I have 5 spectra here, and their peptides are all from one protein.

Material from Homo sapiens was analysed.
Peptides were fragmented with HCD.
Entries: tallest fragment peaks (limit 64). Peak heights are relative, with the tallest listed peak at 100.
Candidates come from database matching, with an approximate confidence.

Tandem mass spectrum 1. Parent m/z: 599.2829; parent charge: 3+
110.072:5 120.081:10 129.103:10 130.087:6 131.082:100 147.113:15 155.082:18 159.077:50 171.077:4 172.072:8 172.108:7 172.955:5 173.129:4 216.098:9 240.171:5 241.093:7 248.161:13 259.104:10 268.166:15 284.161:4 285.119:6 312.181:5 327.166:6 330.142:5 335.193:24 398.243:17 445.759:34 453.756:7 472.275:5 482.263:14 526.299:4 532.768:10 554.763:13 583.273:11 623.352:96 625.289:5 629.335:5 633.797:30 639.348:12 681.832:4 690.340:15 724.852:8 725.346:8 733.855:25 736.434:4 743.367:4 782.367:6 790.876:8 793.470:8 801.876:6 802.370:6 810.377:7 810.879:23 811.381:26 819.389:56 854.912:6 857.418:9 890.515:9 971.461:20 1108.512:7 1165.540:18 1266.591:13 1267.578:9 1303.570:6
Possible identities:
#1 SAGNSLTGHNNNFFSTK, 99%
Fragment assignments:
y1	147.11
y2	248.16
y3	335.19
y4	482.26
y5	629.34
y6	743.37
y7	857.42
y8	971.46
y9	1108.51
y9++	554.76
y10	1165.54
y10++	583.27
y11	1266.59
y11++	633.80
y12++	690.34
y13++	733.86
y14++	790.88
y15++	819.39
y16++	854.91
b2	159.08
b3	216.10
b4	330.14
y1-H2O	129.10
y1-NH3	130.09
y11-NH3++	625.29
y12-NH3++	681.83
y13-H2O++	724.85
y13-NH3++	725.35
y14-NH3++	782.37
y15-H2O++	810.38
y15-NH3++	810.88
a2	131.08
int GN	172.07
int GNS-H2O	241.09
int GNS	259.10
Imm-H	110.07
Imm-F	120.08
y15-NH3++ 13C	811.38

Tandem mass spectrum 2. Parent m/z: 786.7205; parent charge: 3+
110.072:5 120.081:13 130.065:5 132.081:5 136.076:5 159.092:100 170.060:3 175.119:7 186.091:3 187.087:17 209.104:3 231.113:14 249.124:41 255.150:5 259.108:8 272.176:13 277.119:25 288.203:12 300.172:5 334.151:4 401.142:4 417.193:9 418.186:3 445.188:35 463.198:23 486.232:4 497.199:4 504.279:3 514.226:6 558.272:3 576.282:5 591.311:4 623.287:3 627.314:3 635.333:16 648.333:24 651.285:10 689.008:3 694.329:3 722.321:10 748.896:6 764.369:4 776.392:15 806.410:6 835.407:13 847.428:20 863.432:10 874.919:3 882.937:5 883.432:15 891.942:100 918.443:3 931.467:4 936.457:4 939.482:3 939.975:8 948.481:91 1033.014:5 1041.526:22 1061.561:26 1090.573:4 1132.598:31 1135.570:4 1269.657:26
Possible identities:
#1 EFWLGNDNIHALTAQGSSELR, 99%
Fragment assignments:
y1	175.12
y2	288.20
y4	504.28
y5	591.31
y6	648.33
y7	776.39
y8	847.43
y9	948.48
y10	1061.56
y11	1132.60
y12	1269.66
y12++	635.33
y14++	748.90
y15++	806.41
y16++	863.43
y17++	891.94
y19++	1041.53
b2	277.12
b3	463.20
b4	576.28
y17-H2O++	882.94
y17-NH3++	883.43
y18-H2O++	939.48
y18-NH3++	939.98
y19-NH3++	1033.01
b2-H2O	259.11
b3-H2O	445.19
b4-H2O	558.27
a2	249.12
int HA	209.10
int WL-CO	272.18
int WL	300.17
int GNDN	401.14
Imm-H	110.07
Imm-F	120.08
Imm-W	159.09

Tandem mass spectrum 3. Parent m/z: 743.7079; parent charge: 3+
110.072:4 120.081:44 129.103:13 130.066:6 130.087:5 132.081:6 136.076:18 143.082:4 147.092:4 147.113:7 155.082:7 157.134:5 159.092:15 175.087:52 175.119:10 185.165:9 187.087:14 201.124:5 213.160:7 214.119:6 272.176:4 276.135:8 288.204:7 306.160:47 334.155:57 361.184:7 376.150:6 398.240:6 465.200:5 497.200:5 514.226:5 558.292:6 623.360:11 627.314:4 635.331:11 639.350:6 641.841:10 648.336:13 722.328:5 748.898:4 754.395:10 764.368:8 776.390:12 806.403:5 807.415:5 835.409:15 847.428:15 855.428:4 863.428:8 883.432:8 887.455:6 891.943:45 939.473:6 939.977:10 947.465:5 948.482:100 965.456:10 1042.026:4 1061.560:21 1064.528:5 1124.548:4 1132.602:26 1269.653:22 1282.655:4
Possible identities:
#1 FWLGNDNIHALTAQGSSELR, 99%
Fragment assignments:
y1	175.12
y2	288.20
y6	648.34
y7	776.39
y8	847.43
y9	948.48
y10	1061.56
y11	1132.60
y12	1269.65
y12++	635.33
y14++	748.90
y15++	806.40
y17++	891.94
b2	334.16
b16++	863.43
y11-NH3++	558.29
y17-NH3++	883.43
y18-H2O++	939.47
y18-NH3++	939.98
a2	306.16
Imm-H	110.07
Imm-F	120.08
Imm-W	159.09

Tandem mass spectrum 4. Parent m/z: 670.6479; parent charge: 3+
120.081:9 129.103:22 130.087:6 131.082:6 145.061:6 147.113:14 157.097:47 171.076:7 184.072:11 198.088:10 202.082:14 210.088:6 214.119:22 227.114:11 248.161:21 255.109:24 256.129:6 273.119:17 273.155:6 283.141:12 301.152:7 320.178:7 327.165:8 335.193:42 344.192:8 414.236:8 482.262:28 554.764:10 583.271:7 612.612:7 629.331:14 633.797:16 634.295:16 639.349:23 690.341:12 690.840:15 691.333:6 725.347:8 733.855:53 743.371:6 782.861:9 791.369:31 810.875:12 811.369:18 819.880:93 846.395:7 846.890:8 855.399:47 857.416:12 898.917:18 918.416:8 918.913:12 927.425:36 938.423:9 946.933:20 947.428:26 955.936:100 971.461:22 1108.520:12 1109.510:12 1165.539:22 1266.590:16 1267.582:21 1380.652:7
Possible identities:
#1 VGGSAGN(deam)SLTGHNNNFFSTK, 99%
Fragment assignments:
y1	147.11
y2	248.16
y3	335.19
y4	482.26
y5	629.33
y6	743.37
y7	857.42
y8	971.46
y9	1108.52
y9++	554.76
y10	1165.54
y10++	583.27
y11	1266.59
y11++	633.80
y12++	690.34
y13++	733.86
y14++	791.37
y15++	819.88
y16++	855.40
y17++	898.92
y18++	927.43
y19++	955.94
b2	157.10
b3	214.12
b4	301.15
y1-NH3	130.09
y13-NH3++	725.35
y14-NH3++	782.86
y15-H2O++	810.88
y15-NH3++	811.37
y16-H2O++	846.40
y16-NH3++	846.89
y18-H2O++	918.42
y18-NH3++	918.91
y19-H2O++	946.93
y19-NH3++	947.43
b4-H2O	283.14
a2	129.10
a4	273.16
int GS	145.06
int GGS-H2O	184.07
int GGS	202.08
int GGSA	273.12
Imm-F	120.08
y11++ 13C	634.30
y12++ 13C	690.84
y11 13C	1267.58

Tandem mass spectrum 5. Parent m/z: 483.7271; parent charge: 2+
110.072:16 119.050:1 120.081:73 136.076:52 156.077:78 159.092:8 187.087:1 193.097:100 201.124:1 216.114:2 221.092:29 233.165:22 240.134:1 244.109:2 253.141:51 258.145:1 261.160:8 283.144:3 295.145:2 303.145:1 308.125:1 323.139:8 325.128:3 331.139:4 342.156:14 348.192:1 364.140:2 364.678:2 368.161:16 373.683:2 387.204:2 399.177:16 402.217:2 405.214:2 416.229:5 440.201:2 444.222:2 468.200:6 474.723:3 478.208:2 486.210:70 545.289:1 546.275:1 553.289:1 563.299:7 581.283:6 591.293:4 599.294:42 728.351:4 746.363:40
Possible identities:
#1 GYFLSGWH, 99%
Fragment assignments:
y1	156.08
y2	342.16
y3	399.18
y4	486.21
y5	599.29
y6	746.36
y6++	373.68
b2	221.09
b3	368.16
y4-H2O	468.20
y5-H2O	581.28
y6-H2O	728.35
y6-H2O++	364.68
a2	193.10
precursor-H2O++	474.72
int LS	201.12
int GW-CO	216.11
int FL-CO	233.17
int LSG-H2O	240.13
int GW	244.11
int LSG	258.15
int FL	261.16
int SGW	331.14
int FLS	348.19
int FLSG	405.21
int LSGW	444.22
Imm-H	110.07
Imm-F	120.08
Imm-Y	136.08
Imm-W	159.09

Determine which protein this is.
Ficolin-1 (FCN1, O00602).

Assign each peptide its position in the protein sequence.
GYFLSGWH (125-132), EFWLGNDNIHALTAQGSSELR (185-205), FWLGNDNIHALTAQGSSELR (186-205), VGGSAGNSLTGHNNNFFSTK (240-259), SAGNSLTGHNNNFFSTK (243-259).

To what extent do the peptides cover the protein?
Residues covered: 49; residues in the protein: 326; coverage: 15%.